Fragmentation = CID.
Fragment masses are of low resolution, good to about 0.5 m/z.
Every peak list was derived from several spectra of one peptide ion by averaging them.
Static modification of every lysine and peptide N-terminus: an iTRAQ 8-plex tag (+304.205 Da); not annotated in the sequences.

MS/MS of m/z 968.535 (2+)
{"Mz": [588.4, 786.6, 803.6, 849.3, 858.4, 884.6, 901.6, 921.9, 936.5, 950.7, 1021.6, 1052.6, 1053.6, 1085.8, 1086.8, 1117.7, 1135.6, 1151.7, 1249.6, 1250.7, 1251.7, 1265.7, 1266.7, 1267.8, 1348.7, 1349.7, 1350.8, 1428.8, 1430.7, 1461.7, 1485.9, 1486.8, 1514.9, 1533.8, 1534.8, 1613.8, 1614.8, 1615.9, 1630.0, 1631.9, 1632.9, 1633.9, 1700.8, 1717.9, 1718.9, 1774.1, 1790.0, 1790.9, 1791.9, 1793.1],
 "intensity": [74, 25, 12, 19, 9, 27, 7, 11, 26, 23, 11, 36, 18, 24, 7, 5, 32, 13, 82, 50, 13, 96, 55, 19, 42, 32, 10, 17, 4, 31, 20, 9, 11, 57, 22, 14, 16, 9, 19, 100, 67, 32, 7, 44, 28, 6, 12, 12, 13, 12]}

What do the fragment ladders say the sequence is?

The 2+ precursor at m/z 968.535 corresponds to a neutral mass of 1935.055 Da.

y ions: C-terminus first, starting mass water plus a proton (19.018):
y ion 786.6: +767.6 = an unread stretch
y ion 1135.6: +349.0 = a gap that fits W + Y (order open)
y ion 1249.6: +114.0 = N
y ion 1348.7: +99.1 = V
y ion 1461.7: +113.0 = L/I
Beyond the last y ion, up to the whole peptide (MH+): 474.4 = a gap that fits A + V, or G + L/I, after taking off the terminal +304.21 (order open)

In the b series, reading runs from the N-terminus and begins at a proton (1.007):
b ion 588.4: +587.4 = a gap that fits P + W, after taking off the terminal +304.21 (order open)
b ion 1021.6: +433.2 = an unread stretch
b ion 1265.7: +244.1 = a gap that fits D + E, or F + P, or L/I + M, or M(+15.99) + P (order open)
b ion 1428.8: +163.1 = Y
b ion 1485.9: +57.1 = G
Mass difference, last b ion to MH+ minus H2O: 432.2 = K(+304.21)

The complement of y 1135.6 lies 220.1 from b 1021.6: a gap that fits G + Y (order open)
The complement of y 786.6 lies 128.9 from b 1021.6: E
The complement of y 786.6 lies 115.2 from b 1265.7: D

That gives [gap 474.4]LVN[gap 220.1]EDYGK; these steps do not settle the rest. Each L may be isoleucine.

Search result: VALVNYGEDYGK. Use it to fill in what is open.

474.4 = [iTRAQ8plex]-VA (calculated 474.311)
220.1 = YG (calculated 220.085)
The whole peptide comes to 1935.056 Da, against 1935.055 measured.

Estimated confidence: almost certain
Peak assignments: 786.6 [y4] | 1135.6 [y7] | 1249.6 [y8] | 1348.7 [y9] | 1461.7 [y10] | 588.4 [b3] | 1021.6 [b7] | 1265.7 [b9] | 1428.8 [b10] | 1485.9 [b11] | 1117.7 [y7-18] | 1250.7 [y8 13C] | 1266.7 [b9 13C] | 1349.7 [y9 13C] | 1486.8 [b11 13C]